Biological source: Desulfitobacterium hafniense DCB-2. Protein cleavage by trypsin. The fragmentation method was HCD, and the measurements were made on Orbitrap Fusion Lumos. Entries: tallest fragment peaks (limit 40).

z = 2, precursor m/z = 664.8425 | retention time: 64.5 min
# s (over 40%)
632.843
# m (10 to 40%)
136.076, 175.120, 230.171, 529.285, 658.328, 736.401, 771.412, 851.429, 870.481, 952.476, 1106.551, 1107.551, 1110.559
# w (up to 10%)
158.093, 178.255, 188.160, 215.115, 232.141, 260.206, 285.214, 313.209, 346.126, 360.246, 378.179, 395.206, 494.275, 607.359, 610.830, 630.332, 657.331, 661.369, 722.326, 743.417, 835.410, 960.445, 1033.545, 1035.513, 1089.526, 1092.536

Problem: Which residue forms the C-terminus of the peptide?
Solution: Arginine (R).

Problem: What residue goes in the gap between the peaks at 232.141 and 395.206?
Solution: The interval measures 163.065 and matches tyrosine (Y), residue mass 163.063.

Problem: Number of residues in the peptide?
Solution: It contains 9 residues.

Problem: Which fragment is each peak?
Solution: precursor-CH4SO++ (632.843), y7 (851.429), b4-CH4SO (658.328), y6 (736.401), b5-CH4SO (771.412), b3-CH4SO (529.285), intact tag (230.171), y1 (175.120), b6-CH4SO (870.481), y8 (952.476), imm(Y) (136.076), y5 (607.359), y3-NH3 (378.179), y2-NH3 (215.115), y1-NH3 (158.093), b4 (722.326), b5 (835.410), y3 (395.206), y2 (232.141), y4 (494.275), b7-CH4SO (1033.545), TDE internal (346.126)

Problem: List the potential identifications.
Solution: [TMT6plex]-M[Oxidation]TDEIVYGR (confidence 0.99)

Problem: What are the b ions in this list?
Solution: b4 and b5.